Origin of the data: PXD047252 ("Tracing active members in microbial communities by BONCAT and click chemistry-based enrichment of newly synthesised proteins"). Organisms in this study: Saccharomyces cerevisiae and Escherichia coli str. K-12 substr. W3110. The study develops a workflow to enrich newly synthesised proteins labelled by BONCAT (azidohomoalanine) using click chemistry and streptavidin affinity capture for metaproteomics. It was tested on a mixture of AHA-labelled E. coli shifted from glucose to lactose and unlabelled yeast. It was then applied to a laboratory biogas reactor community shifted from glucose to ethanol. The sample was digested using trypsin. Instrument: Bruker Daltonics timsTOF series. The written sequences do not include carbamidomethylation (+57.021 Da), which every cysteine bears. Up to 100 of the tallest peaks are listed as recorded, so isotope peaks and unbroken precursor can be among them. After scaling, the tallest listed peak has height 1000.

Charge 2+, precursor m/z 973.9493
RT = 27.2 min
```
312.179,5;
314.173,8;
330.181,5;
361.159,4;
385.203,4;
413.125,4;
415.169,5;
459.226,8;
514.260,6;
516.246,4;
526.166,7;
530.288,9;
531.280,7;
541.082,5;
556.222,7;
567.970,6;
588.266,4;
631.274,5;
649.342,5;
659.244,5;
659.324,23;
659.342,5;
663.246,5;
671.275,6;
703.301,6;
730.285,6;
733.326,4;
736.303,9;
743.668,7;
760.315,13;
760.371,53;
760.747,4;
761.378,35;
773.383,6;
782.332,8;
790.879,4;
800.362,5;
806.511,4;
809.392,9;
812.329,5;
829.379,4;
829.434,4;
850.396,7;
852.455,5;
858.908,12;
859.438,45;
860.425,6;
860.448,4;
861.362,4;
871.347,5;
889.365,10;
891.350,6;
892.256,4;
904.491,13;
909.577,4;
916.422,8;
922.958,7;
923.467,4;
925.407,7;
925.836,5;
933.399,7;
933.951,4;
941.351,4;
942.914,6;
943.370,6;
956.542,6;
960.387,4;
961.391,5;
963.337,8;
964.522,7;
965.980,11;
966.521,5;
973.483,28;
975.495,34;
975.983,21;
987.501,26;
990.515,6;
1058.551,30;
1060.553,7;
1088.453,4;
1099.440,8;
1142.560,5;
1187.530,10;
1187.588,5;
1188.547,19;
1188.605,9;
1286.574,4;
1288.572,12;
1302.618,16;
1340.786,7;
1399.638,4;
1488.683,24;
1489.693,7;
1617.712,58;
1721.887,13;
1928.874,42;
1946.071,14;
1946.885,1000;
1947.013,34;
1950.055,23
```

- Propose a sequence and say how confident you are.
  VMVEGEDEAQVTEFAHR
Confidence: confident
Alternative assignments: -

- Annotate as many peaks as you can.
  - 312.179: y2
- 530.288: y4
- 659.324: y5
- 760.371: y6
- 859.438: y7
- 987.501: y8
- 1058.551: y9
- 1187.588: y10
- 1302.618: y11
- 1488.683: y13
- 1617.712: y14
- 858.908: y15²⁺
- 330.181: b3
- 459.226: b4
- 516.246: b5
- 760.315: b7
- 889.365: b8
- 960.387: b9
- 1088.453: b10
- 1187.530: b11
- 1288.572: b12
- 800.362: y14-H2O²⁺
- 850.396: y15-NH3²⁺
- 871.347: b8-H2O
- 861.362: a8
- 1946.885: prec
- 761.378: y6 13C
- 860.448: y7 13C
- 961.391: b9 13C
- 1489.693: y13 13C

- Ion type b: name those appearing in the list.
  b3, b4, b5, b7, b8, b9, b10, b11 and b12.